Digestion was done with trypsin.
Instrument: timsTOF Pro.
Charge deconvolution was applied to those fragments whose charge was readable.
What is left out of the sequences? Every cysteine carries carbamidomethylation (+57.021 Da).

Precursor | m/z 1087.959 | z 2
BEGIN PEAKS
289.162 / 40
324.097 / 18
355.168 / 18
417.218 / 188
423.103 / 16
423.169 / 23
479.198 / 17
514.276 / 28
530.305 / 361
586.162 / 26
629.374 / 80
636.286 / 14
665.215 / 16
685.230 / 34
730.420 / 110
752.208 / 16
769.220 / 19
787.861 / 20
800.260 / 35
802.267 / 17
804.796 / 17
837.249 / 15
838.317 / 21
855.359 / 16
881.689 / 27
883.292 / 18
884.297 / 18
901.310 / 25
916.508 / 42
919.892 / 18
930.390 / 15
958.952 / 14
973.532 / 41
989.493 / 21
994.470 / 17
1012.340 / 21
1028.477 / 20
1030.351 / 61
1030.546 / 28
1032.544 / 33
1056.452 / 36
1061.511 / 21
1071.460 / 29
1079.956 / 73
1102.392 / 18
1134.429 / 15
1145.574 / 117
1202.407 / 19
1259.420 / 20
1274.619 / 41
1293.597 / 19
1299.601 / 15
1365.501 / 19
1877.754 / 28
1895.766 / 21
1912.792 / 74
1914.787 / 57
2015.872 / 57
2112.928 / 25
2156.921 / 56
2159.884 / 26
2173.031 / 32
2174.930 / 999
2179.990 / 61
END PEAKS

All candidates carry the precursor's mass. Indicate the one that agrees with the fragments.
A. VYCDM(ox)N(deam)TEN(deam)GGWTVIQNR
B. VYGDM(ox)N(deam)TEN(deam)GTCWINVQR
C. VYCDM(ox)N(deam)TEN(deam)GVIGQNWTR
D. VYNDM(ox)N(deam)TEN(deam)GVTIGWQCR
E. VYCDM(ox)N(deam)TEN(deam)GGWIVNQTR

VYCDM(ox)N(deam)TEN(deam)GGWTVIQNR, option A.

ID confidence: 98%
Labelled peaks: 289.162 = y2, 417.218 = y3, 423.103 = internal CDM(ox), 423.169 = b3, 530.305 = y4, 586.162 = internal YCDM(ox), 629.374 = y5, 685.230 = b5, 730.420 = y6, 800.260 = b6, 883.292 = b7-H2O, 884.297 = b7-H2O isotope, 901.310 = b7, 916.508 = y7, 973.532 = y8, 1012.340 = b8-H2O, 1030.351 = b8, 1030.546 = y9, 1145.574 = y10, 1202.407 = b10, 1259.420 = b11, 1274.619 = y11, 1895.766 = y16-NH3, 1912.792 = y16